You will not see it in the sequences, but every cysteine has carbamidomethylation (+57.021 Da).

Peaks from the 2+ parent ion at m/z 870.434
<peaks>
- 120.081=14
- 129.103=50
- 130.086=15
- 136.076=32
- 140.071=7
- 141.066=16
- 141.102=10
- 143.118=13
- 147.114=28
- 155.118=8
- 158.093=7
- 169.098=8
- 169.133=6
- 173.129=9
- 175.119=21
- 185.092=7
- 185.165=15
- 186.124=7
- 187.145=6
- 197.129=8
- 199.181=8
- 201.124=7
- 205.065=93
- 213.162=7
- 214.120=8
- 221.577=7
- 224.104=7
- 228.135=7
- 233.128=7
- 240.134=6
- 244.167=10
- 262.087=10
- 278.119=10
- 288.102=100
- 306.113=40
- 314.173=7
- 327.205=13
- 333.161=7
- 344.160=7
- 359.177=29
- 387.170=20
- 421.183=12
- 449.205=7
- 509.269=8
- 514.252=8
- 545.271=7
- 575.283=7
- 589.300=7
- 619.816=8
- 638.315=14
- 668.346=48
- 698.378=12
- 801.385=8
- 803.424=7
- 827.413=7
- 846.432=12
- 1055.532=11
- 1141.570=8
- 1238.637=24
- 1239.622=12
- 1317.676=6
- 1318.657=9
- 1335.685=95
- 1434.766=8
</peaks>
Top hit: M(ox)GTVPPSNLEYTSSLK (confidence 0.99)
Modifications: oxidation on M1
Formula: C75H122N18O27S
Monoisotopic mass: 1738.8448 Da
Matched intensity: 66%
Backbone bonds with an ion: 8 of 15
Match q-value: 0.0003
From protein: Putative hydroxylamine oxidoreductase hao (hao_2, A0A2C9CG41)
Protein positions: 332-347
Observed mass: 1738.853 Da
Annotated peaks: b3-H2O at 288.102; y12 at 1335.685; b2 at 205.065; y1-H2O at 129.103; y12^2+ at 668.346; b3 at 306.113; Y immonium at 136.076; y1 at 147.114; y11 at 1238.637; b4-H2O at 387.170; b2-CH4SO at 141.066; y1-NH3 at 130.086; int(PPSNLE) at 638.315; y6 at 698.378; a3 at 278.119; y12-NH3 at 1318.657; int(TV-CO) at 173.129; y13 at 1434.766; int(VP) at 197.129; y11^2+ at 619.816; y10 at 1141.570; y7 at 827.413; int(TV) at 201.124; int(PS) at 185.092; int(NL) at 228.135; int(VP-CO) at 169.133; y12-H2O at 1317.676

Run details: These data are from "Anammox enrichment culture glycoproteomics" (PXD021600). The study's record names Candidatus Kuenenia stuttgartensis and Candidatus Brocadia sapporoensis. Recorded for this sample: material: enrichment culture biomass. Digested with trypsin. MS/MS on Q Exactive, fragmentation by HCD.